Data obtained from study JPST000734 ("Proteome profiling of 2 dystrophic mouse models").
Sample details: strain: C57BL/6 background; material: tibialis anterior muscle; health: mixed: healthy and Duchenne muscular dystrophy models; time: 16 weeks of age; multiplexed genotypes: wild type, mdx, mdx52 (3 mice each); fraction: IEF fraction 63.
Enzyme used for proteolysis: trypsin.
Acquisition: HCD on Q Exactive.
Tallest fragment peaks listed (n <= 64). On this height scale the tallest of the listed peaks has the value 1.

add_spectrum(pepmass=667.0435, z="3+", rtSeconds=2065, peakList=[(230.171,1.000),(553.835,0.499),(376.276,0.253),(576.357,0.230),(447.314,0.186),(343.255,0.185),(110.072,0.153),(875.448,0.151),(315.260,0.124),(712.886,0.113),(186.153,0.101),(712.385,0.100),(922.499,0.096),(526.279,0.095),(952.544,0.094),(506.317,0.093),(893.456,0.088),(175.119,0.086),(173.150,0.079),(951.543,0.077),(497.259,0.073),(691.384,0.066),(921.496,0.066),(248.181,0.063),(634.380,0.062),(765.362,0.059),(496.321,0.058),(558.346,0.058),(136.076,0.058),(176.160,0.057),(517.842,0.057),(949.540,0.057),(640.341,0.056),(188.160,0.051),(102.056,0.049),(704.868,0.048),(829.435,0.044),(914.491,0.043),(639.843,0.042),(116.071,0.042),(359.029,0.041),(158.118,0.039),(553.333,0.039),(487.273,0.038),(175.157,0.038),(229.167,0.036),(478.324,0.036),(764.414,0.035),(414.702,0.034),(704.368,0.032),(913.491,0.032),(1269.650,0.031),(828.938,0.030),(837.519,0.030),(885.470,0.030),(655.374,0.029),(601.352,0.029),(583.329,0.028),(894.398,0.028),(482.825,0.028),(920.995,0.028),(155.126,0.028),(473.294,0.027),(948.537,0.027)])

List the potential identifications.
[TMT6plex]-LYQK[TMT6plex]DW[Oxidation]DEAK[TMT6plex] (confidence 0.90)

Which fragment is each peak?
376.276 y1 +K[TMT6plex], 447.314 y2 +A, 576.357 y3 +E, 691.384 y4 +D, 893.456 y5 +W[Oxidation], 828.938 y9^2, 343.255 b1 +[TMT6plex]-L, 506.317 b2 +Y, 634.380 b3 +Q, 496.321 b4^2 +K[TMT6plex], 553.835 b5^2 +D, 712.385 b7^2 +W[Oxidation]D, 558.346 y3-H2O, 875.448 y5-H2O, 315.260 a1, 478.324 a2, 473.294 K[TMT6plex]D internal, 601.352 QK[TMT6plex]D internal, 764.414 YQK[TMT6plex]D internal, 102.056 imm(E), 136.076 imm(Y), 230.171 intact tag, 712.886 b7^2 M+1, 829.435 y9^2 M+1

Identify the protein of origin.
Nebulin (Neb, A0A571BF58), residues 4210 to 4219.

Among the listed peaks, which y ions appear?
y1, y2, y3, y4, y5 and y9.

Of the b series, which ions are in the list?
b1, b2, b3, b4, b5 and b7.

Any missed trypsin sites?
1 (after K4).